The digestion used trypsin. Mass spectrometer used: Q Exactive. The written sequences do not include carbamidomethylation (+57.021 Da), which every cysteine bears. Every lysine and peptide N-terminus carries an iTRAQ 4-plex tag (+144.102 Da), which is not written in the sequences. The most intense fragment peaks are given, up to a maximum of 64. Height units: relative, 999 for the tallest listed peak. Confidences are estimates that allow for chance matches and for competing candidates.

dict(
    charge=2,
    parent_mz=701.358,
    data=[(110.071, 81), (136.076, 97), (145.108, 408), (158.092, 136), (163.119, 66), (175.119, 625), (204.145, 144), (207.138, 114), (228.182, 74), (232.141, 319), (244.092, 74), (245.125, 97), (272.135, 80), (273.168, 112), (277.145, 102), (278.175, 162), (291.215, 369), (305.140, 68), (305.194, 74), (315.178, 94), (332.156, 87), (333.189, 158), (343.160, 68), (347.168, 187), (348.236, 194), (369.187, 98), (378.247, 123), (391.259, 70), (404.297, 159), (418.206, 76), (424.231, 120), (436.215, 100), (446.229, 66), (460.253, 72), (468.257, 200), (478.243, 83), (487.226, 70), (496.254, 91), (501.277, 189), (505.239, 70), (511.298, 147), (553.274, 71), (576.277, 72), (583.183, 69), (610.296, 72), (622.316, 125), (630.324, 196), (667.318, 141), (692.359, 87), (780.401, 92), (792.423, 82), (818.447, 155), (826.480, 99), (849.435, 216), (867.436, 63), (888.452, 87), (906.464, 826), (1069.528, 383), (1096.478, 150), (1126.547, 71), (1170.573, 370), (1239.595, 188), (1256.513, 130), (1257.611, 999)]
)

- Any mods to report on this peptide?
  No reportable modification.

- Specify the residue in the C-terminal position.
  That is arginine (R).

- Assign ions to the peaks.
  175.12 → y1+ +R
436.22 → y4+ +SSS
622.32 → y6+ +SV
792.42 → y8+ +GL
849.44 → y9+ +G
906.46 → y10+ +G
1069.53 → y11+ +Y
1170.57 → y12+ +T
232.14 → b1+ +S
333.19 → b2+ +T
496.25 → b3+ +Y
553.27 → b4+ +G
610.30 → b5+ +G
667.32 → b6+ +G
780.40 → b7+ +L
867.44 → b8+ +S
158.09 → y1-NH3+
245.13 → y2-NH3+
332.16 → y3-NH3+
418.21 → y4-H2O+
888.45 → y10-H2O+
315.18 → b2-H2O+
478.24 → b3-H2O+
204.15 → a1+
305.19 → a2+
468.26 → a3+
692.36 → prec-H2O++
136.08 → immonium Y
145.11 → tag ion

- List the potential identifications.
  STYGGGLSVSSSR
Posterior probability: 99%

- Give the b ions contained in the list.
  b1, b2, b3, b4, b5, b6, b7 and b8.